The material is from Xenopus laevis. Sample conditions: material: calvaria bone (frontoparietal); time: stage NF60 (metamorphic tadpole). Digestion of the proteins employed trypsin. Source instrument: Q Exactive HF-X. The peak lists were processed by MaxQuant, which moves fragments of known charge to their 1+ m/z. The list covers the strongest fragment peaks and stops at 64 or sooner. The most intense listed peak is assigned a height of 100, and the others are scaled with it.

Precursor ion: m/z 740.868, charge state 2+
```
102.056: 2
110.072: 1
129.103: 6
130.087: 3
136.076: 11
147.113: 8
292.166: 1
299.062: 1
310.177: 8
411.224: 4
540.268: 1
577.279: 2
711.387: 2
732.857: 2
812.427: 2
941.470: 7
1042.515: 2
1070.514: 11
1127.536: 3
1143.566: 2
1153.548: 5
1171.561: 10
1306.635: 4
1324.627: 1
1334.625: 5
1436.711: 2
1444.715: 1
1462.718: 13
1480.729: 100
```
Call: RPQVTETEETYK
Est. probability: 99%
Close rivals: none found
Chemical formula: C63H101N17O24; Calculated mass: 1479.7205 Da; Bonds covered: 7 of 11; Taxon: Xenopus laevis
Explained peaks: 1480.729 [parent]; 1070.514 [b9]; 136.076 [Y immonium]; 1171.561 [b10]; 147.113 [y1]; 310.177 [y2]; 941.470 [b8]; 129.103 [y1-H2O]; 1153.548 [b10-H2O]; 1334.625 [b11]; 411.224 [y3]; 1306.635 [a11]; 130.087 [y1-NH3]; 1143.566 [a10]; 711.387 [b6]; 812.427 [b7]; 1042.515 [a9]; 102.056 [E immonium]; 577.279 [b10-H2O^2]; 540.268 [y4]; 1324.627 [y11]; 292.166 [y2-H2O]